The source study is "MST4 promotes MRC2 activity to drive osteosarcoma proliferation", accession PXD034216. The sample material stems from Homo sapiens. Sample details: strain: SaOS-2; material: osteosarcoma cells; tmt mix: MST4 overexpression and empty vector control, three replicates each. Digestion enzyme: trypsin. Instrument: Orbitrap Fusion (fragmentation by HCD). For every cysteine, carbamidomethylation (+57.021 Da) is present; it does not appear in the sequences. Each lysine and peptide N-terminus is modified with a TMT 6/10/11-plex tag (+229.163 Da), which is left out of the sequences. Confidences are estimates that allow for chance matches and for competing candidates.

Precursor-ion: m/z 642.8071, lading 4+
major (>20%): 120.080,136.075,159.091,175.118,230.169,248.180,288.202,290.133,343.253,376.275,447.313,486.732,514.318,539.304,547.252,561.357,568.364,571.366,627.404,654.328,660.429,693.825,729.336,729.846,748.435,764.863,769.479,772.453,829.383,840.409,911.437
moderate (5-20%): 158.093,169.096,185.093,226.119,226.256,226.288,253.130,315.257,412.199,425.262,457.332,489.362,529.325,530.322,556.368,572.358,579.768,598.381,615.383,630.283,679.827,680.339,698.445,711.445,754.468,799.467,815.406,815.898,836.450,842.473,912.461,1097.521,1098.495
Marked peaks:
175.118	y1 +R
288.202	y2 +L
425.262	y3 +H
539.304	y4 +N
654.328	y5 +D
840.409	y6 +W
911.437	y7 +A
547.252	b3 +DSD
486.732	b7++
579.768	b8++ +W
693.825	b10++ +EV
729.336	b11++ +A
764.863	b12++ +A
829.383	b13++ +E
158.093	y1-NH3
412.199	y6-NH3++
159.091	Imm-W
230.169	tag ion
Best match: DSDGRPDWEVAAEAWDNHLR, probability 0.99
Modifications: only the fixed ones
Formula: C108[13C]4H163N32[15N]O37
Monoisotopic mass: 2567.1992 Da
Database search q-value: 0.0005
Precursor neutral mass: 2567.199 Da